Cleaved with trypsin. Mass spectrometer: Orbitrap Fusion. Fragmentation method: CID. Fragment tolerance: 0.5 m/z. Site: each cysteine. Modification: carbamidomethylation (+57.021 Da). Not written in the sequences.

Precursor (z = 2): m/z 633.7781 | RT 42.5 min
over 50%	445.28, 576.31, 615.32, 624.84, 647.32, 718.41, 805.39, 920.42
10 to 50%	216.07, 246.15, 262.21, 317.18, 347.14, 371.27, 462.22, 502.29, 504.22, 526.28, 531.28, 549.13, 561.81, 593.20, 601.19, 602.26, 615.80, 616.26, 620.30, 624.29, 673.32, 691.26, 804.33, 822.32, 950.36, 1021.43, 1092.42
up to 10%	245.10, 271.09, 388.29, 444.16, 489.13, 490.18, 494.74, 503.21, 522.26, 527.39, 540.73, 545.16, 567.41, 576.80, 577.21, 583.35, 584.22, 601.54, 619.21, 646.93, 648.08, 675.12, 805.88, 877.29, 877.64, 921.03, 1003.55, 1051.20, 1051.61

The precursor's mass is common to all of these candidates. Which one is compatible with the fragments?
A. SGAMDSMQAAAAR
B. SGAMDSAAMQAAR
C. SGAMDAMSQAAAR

Answer: B
In terms of matched b and y ions, the counts are 16 for A, 21 for B and 14 for C.

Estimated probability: 99%
Interpreted peaks:
b3: 216.07
y2: 246.15
y3: 317.18
b4: 347.14
b5-18: 444.16
y4: 445.28
b5: 462.22
y10^2: 526.28
b6-18: 531.28
b6: 549.13
y11^2: 561.81
y5: 576.31
b7-18: 602.26
b7: 620.30
parent-18^2: 624.84
y6: 647.32
b8-18: 673.32
b8: 691.26
y7: 718.41
b9-18: 804.33
y8: 805.39
b9: 822.32
y9: 920.42
b10: 950.36
b11: 1021.43
b12: 1092.42